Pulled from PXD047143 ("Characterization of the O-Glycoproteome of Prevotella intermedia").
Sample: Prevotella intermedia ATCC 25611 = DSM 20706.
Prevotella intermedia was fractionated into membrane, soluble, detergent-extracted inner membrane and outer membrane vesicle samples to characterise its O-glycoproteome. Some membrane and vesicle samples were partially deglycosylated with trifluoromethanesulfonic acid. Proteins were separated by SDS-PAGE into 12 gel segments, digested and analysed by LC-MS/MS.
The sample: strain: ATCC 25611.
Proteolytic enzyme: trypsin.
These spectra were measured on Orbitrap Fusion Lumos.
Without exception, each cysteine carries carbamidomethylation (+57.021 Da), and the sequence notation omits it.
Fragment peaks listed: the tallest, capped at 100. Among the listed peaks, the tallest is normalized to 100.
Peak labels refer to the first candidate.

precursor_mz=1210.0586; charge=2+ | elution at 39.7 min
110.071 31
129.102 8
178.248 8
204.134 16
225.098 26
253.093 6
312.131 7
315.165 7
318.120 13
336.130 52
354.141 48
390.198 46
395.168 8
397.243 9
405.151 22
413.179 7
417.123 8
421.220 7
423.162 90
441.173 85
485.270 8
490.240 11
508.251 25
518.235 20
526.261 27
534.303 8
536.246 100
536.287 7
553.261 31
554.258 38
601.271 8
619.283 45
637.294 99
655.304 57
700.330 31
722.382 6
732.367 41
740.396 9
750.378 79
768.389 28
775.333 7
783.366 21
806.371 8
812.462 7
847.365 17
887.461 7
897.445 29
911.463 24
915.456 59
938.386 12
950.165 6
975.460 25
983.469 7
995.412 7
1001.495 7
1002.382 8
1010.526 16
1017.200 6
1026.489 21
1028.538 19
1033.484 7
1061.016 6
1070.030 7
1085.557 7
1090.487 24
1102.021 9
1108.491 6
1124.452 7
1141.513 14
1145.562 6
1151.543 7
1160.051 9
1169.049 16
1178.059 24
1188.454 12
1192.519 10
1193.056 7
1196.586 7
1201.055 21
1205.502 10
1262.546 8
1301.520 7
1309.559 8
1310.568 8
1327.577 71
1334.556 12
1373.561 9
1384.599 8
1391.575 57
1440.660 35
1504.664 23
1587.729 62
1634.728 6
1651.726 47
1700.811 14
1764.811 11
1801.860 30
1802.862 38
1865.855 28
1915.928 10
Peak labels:
- immonium H, 110.071
- y1-H2O, 129.102
- y2, 204.134
- int. SH, 225.098
- int. SHS, 312.131
- y3-H2O, 315.165
- b3-H2O, 336.130
- b3, 354.141
- y4, 390.198
- a4, 413.179
- int. GEDD, 417.123
- b4-H2O, 423.162
- b4, 441.173
- a5, 526.261
- b5-H2O, 536.246
- y5, 553.261
- b5, 554.258
- b6-H2O, 637.294
- b6, 655.304
- y6, 700.330
- a7, 740.396
- b7-H2O, 750.378
- b7, 768.389
- y7-CH4SO, 783.366
- y7, 847.365
- a8, 887.461
- b8-H2O, 897.445
- y8-CH4SO, 911.463
- b8, 915.456
- y8, 975.460
- y18-CH4SO++, 1001.495
- b9-H2O, 1010.526
- y9-CH4SO, 1026.489
- b9, 1028.538
- y18++, 1033.484
- b10, 1085.557
- y9, 1090.487
- y19++, 1102.021
- b19++, 1108.491
- y10-CH4SO, 1141.513
- precursor-CH4SO++, 1178.059
- b11-H2O, 1196.586
- precursor-H2O++, 1201.055
- y10, 1205.502
- y12-CH4SO, 1327.577
- y11, 1334.556
- y12-H2O, 1373.561
- y12, 1391.575
- y13-CH4SO, 1440.660
- y13, 1504.664
- y14-CH4SO, 1587.729
- y14, 1651.726
- y15-CH4SO, 1700.811
- y15, 1764.811
- y16-CH4SO, 1801.860
- b16-CH4SO, 1802.862
- y16, 1865.855
Proposed peptides: {"ESHSITIFIGEDDKM[Oxidation]FYGEGK": 0.99}
PTMs: oxidation on M15
Precursor mass error: -0.9 ppm
Explained intensity: 79%
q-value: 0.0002
Precursor neutral mass: 2418.103 Da